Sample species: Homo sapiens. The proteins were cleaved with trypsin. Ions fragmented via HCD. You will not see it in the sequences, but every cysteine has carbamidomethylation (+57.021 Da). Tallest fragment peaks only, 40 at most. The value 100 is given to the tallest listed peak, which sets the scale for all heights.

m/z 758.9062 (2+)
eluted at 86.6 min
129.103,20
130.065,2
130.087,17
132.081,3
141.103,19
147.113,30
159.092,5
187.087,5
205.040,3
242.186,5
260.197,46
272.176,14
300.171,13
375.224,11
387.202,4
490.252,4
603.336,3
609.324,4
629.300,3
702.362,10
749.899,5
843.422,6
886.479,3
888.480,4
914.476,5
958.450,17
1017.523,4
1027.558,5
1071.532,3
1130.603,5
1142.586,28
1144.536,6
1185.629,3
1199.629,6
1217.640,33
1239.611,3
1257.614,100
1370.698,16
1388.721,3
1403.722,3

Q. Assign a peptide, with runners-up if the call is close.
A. LWSLERELDDLK (prob. 99%)

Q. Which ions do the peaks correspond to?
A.
y1-H2O: 129.103
y1-NH3: 130.087
y1: 147.113
W immonium: 159.092
y2-H2O: 242.186
y2: 260.197
a2: 272.176
b2: 300.171
y3: 375.224
b3: 387.202
y4: 490.252
y5: 603.336
y10^2: 609.324
y11^2: 702.362
p-H2O^2: 749.899
a7: 886.479
y7: 888.480
b7: 914.476
y8: 1017.523
b8: 1027.558
y9: 1130.603
b9: 1142.586
y10-H2O: 1199.629
y10: 1217.640
b10-H2O: 1239.611
b10: 1257.614
b11: 1370.698
y11: 1403.722